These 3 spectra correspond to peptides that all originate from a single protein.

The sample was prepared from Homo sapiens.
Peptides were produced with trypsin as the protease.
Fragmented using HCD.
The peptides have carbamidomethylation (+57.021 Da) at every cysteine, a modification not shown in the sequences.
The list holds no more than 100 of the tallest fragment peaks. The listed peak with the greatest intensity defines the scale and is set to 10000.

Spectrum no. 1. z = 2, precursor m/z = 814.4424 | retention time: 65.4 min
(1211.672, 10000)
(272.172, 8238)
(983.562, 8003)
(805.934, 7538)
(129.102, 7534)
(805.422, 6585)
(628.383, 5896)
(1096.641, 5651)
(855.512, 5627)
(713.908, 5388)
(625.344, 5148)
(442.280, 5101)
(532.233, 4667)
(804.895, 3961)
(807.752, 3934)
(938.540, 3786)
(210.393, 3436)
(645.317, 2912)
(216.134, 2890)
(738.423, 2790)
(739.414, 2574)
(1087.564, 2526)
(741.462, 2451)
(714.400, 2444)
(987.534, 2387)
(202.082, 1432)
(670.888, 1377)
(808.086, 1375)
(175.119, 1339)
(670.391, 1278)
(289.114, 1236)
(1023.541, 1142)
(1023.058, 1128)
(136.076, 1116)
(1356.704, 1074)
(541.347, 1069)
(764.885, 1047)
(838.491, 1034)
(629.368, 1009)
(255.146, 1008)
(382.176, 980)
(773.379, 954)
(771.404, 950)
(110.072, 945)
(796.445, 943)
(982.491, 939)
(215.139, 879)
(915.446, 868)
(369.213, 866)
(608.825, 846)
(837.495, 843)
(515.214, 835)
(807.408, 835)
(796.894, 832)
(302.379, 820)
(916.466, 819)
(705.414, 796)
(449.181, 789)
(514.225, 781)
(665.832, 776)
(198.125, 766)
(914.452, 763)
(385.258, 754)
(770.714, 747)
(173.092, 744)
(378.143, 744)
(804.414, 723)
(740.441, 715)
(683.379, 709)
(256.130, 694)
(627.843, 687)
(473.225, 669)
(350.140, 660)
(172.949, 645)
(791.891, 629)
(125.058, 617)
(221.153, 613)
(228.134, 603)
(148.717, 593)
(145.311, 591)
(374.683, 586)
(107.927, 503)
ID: SNSKDIQNLSVGLPR
Chance of being right: 0.99
Annotated peaks:
- y11+, 1211.672
- y2+, 272.172
- y9+, 983.562
- parent-NH3++, 805.934
- parent-H2O++, 805.422
- y6+, 628.383
- y10+, 1096.641
- y8+, 855.512
- y13++, 713.908
- y4+, 442.280
- b5+, 532.233
- b6+, 645.317
- int SK, 216.134
- y7+, 741.462
- b2+, 202.082
- y12++ 13C, 670.888
- y1+, 175.119
- y12++, 670.391
- b3+, 289.114
- b13+, 1356.704
- y5+, 541.347
- y8-NH3+, 838.491
- y2-NH3+, 255.146
- b7+, 773.379
- b9-H2O+, 982.491
- y8-H2O+, 837.495
- b5-NH3+, 515.214
- b5-H2O+, 514.225
- int SK-H2O, 198.125
- y3+, 385.258
- int NL, 228.134

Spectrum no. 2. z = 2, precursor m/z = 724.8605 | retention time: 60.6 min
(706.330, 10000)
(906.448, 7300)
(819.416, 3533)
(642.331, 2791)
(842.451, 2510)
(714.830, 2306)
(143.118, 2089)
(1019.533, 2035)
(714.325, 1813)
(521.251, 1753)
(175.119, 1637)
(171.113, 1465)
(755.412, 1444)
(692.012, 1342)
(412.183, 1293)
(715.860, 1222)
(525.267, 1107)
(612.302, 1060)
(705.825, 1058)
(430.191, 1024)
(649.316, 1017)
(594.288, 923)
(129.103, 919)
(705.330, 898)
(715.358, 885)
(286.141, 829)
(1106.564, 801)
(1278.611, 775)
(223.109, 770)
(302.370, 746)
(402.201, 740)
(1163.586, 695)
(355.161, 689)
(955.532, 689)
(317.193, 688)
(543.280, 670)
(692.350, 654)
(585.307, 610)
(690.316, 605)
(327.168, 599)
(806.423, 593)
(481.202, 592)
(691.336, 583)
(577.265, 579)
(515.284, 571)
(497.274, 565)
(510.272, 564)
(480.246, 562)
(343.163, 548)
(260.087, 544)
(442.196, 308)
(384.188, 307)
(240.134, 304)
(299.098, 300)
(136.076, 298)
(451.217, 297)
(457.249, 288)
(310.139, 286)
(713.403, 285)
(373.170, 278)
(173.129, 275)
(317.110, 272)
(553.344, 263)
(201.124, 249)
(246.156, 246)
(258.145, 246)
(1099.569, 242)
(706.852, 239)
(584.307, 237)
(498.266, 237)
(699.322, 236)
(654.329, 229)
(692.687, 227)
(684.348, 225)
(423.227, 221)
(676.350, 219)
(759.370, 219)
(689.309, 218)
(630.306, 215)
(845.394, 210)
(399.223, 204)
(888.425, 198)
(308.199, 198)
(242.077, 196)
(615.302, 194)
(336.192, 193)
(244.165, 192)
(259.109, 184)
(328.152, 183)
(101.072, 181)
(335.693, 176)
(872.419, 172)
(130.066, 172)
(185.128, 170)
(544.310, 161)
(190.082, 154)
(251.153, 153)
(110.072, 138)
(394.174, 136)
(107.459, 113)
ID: GLDGSLSIGQGM[Oxidation]AAR
Chance of being right: 0.99
Annotated peaks:
- y7+, 706.330
- y9+, 906.448
- y8+, 819.416
- y7-CH4SO+, 642.331
- y9-CH4SO+, 842.451
- a2+, 143.118
- y10+, 1019.533
- y5+, 521.251
- y1+, 175.119
- b2+, 171.113
- y8-CH4SO+, 755.412
- b5-H2O+, 412.183
- parent-H2O++, 715.860
- b6-H2O+, 525.267
- b7-H2O+, 612.302
- b5+, 430.191
- y6+, 649.316
- b3+, 286.141
- y11+, 1106.564
- y13+, 1278.611
- a5+, 402.201
- y12+, 1163.586
- y10-CH4SO+, 955.532
- y3+, 317.193
- b6+, 543.280
- y6-CH4SO+, 585.307
- a6+, 515.284
- y10++, 510.272
- b4+, 343.163
- int DGS, 260.087
- y5-CH4SO+, 457.249
- int LDGS, 373.170
- int SL-CO, 173.129
- int SL, 201.124
- y2+, 246.156
- a3+, 258.145
- y7-NH3+, 689.309
- b7+, 630.306
- int DGS-H2O, 242.077
- Imm-Q, 101.072

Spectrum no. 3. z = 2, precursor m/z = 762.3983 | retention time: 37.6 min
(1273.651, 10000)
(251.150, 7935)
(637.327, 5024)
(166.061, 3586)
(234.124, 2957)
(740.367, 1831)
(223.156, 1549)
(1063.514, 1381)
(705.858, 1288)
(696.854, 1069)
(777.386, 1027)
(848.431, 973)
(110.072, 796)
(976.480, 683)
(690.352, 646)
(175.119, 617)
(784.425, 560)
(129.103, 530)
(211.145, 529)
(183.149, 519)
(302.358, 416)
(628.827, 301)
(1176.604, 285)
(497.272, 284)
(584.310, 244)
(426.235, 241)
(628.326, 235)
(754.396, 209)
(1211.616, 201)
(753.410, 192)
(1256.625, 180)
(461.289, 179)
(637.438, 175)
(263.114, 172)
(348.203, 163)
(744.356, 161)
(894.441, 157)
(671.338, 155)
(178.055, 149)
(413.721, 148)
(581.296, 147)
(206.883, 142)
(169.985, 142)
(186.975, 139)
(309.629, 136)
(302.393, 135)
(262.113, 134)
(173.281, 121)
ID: IHPLSQASGGSSNIR
Chance of being right: 0.99
Annotated peaks:
- y13+, 1273.651
- b2+, 251.150
- y13++, 637.327
- a2+, 223.156
- y11+, 1063.514
- y14++, 705.858
- y14-H2O++, 696.854
- y8+, 777.386
- y9+, 848.431
- Imm-H, 110.072
- y10+, 976.480
- y7+, 690.352
- y1+, 175.119
- int PL, 211.145
- int PL-CO, 183.149
- y13-H2O++ 13C, 628.827
- y12+, 1176.604
- int PLSQA, 497.272
- int PLSQ, 426.235
- y13-H2O++, 628.326
- y13-NH3+, 1256.625
- b4+, 461.289
- b3+, 348.203

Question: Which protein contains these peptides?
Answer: Cyclin-dependent kinase-like 5 (CDKL5, O76039).

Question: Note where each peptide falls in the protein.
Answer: SNSKDIQNLSVGLPR (341-355), GLDGSLSIGQGMAAR (624-638), IHPLSQASGGSSNIR (876-890).

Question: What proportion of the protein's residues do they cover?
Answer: They cover 45 of 960 residues (5%).